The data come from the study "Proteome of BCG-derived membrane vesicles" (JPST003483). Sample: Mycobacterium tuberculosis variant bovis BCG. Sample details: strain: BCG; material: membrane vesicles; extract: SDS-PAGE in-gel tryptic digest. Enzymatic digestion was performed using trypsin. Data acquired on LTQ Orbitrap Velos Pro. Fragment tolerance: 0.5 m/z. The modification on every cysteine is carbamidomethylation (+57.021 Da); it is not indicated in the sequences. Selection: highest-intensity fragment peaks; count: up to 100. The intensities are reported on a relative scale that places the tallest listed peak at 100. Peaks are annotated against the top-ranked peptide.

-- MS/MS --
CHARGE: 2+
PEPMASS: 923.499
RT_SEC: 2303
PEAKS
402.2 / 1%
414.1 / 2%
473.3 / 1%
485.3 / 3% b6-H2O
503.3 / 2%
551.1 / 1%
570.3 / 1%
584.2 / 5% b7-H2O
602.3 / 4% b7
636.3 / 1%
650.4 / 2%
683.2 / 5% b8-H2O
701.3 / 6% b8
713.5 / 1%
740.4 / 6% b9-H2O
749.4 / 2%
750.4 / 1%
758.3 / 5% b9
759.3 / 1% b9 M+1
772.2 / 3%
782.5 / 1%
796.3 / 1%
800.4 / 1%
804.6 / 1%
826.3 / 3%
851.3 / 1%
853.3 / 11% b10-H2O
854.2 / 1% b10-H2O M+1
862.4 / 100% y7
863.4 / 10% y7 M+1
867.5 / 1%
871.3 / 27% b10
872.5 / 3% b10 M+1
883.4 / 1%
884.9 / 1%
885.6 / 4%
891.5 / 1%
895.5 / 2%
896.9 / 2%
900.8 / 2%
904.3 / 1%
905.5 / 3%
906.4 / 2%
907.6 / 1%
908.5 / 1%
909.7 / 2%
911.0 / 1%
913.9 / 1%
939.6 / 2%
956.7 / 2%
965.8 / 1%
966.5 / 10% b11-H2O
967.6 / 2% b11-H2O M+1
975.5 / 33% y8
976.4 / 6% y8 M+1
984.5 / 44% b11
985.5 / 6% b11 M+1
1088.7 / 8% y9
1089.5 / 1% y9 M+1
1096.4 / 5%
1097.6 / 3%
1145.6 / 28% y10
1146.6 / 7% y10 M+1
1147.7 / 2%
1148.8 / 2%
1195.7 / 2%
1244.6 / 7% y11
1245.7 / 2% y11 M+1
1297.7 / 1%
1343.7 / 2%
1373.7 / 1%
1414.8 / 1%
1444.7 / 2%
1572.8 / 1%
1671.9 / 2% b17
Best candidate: SAAAMAVVGLLPEYAQVR
Confidence: 99%
Other contenders: nothing close
Modified residues: none
Formula: C82H136N22O24S
Backbone bonds with an ion: 6 of 17
Precursor neutral mass: 1844.983 Da
Order not shown by the fragments: S1-V7, P12-V17